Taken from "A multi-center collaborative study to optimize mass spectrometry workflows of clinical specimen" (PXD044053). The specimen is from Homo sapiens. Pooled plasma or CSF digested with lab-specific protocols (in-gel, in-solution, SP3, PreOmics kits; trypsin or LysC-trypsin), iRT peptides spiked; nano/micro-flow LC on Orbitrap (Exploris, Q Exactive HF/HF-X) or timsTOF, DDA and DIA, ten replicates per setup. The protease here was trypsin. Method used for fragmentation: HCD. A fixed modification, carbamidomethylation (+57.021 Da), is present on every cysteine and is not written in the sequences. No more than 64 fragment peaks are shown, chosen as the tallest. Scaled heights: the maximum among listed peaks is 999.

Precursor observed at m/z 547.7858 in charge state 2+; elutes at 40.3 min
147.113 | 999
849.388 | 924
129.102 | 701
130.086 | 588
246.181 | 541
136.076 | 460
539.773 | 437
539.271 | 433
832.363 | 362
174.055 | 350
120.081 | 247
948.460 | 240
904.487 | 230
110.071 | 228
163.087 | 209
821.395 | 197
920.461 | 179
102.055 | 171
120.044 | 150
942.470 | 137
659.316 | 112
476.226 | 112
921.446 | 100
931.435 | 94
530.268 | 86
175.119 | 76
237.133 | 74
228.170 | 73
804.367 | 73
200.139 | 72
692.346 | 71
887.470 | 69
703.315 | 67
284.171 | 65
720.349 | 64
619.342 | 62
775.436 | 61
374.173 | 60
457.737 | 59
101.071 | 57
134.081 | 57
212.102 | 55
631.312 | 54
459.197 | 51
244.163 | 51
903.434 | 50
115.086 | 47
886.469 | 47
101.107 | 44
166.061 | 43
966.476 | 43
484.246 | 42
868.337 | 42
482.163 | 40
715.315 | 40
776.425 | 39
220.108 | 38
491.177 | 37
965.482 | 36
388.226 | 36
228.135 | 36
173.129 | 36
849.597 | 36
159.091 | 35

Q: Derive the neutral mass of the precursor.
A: It comes to 1093.557 Da, via (m/z − 1.00728) × 2.

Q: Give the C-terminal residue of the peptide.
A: Lysine (K)

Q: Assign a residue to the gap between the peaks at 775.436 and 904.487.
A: With a residue mass of 129.043, glutamate (E) matches the gap of 129.051.

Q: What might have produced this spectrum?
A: {"W[Trp->Kynurenin]ERPFEVK": 0.90}

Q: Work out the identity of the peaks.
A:
101.107: Imm-K
102.055: Imm-E
120.081: Imm-F
129.102: y1-18
130.086: y1-17
147.113: y1
159.091: Imm-W
163.087: a1
228.170: y2-18
246.181: y2
374.173: int PFE
388.226: y6(2+)
459.197: b3-17
476.226: b3
539.271: precursor-17(2+)
539.773: precursor-17(2+) isotope
619.342: y5
703.315: b5-17
720.349: b5
775.436: y6
821.395: a6
832.363: b6-17
849.388: b6
886.469: y7-18
887.470: y7-17
904.487: y7
920.461: a7
931.435: b7-17
948.460: b7

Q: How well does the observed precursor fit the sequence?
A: By calculation the m/z is 547.7851, which means an error of +1.3 ppm.

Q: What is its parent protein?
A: Alpha-1-antitrypsin (SERPINA1, P01009), residues 218 to 225.

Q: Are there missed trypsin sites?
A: No, none.